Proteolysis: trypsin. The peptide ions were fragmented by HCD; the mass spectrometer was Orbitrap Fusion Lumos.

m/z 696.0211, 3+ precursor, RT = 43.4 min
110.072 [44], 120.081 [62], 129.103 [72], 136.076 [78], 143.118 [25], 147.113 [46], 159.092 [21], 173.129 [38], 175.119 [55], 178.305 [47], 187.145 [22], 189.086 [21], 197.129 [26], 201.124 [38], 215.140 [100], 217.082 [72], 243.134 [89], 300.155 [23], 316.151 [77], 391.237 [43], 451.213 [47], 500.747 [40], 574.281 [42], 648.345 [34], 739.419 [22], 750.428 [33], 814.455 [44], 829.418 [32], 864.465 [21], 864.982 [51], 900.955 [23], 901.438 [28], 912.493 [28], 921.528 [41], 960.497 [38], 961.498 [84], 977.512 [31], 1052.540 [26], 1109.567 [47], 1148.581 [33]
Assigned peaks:
y1 +R: 175.119
y8: 1052.540
y9 +G: 1109.567
y14 2+: 829.418
b2 +SE: 217.082
b3 +V: 316.151
a2: 189.086
immonium Y: 136.076
Top candidate: SEVLTGYNLGYLDEQTKR, probability 90%
Monoisotopic mass: 2085.0378 Da | Bond coverage: 6 of 17 | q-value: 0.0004 | Precursor neutral mass: 2085.041 Da